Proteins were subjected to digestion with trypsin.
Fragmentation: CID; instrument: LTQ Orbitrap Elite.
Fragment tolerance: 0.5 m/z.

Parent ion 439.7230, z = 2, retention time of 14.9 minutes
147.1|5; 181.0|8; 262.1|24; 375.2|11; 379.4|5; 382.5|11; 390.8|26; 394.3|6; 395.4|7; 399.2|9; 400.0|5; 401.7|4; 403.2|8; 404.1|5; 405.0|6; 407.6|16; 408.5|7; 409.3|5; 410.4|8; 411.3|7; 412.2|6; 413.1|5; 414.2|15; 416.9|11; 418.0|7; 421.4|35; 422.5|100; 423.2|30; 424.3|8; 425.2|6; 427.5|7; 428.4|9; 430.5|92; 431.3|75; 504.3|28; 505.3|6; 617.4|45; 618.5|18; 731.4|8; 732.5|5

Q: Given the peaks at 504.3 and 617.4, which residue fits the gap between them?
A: A residue mass of 113.1, that of leucine or isoleucine (L/I), matches the observed gap of 113.1.

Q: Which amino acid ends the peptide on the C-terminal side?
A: It is lysine (K).

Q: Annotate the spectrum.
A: 147.1 (y1); 262.1 (b2); 375.2 (b3); 403.2 (y4); 430.5 (prec-H2O++); 504.3 (y5); 505.3 (y5 iso1); 617.4 (y6); 618.5 (y6 iso1)

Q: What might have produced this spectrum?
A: NM[Oxidation]ITNAAK (confident, 98%)